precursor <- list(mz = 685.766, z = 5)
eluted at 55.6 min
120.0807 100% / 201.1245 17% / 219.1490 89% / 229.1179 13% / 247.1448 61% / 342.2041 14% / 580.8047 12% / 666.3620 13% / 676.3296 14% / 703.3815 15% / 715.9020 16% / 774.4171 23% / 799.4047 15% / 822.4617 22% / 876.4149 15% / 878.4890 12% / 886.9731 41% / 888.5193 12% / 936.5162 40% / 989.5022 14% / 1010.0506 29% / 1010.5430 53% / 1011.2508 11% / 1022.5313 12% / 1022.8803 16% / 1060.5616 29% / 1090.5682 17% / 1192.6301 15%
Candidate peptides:
- FVIGN(+0.98)GKNLVDFTFVENVVHGHILAAEQLSR (more likely than not)
- FVIGNGKN(+0.98)LVDFTFVENVVHGHILAAEQLSR (less likely)
From protein: Sterol-4-alpha-carboxylate 3-dehydrogenase, decarboxylating (NSDHL, Q15738)
Residues: 226-256
Peak annotations under the best match:
| m/z | ion |
|---|---|
| 120.0807 | imm F |
| 201.1245 | internal LS |
| 219.1490 | a2 |
| 229.1179 | internal VE |
| 247.1448 | b2 |
| 666.3620 | y12++ |
| 703.3815 | y6 |
| 715.9020 | y13++ |
| 774.4171 | y7 |
| 822.4617 | y15++ |
| 886.9731 | y16++ |
| 936.5162 | y17++ |
| 989.5022 | b18-NH3++ |
| 1010.0506 | y18++ |
| 1022.5313 | y28+++ |
| 1060.5616 | y19++ |

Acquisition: Sampled organism(s): Homo sapiens. The protein sample was treated with trypsin for digestion. Frag. method: HCD.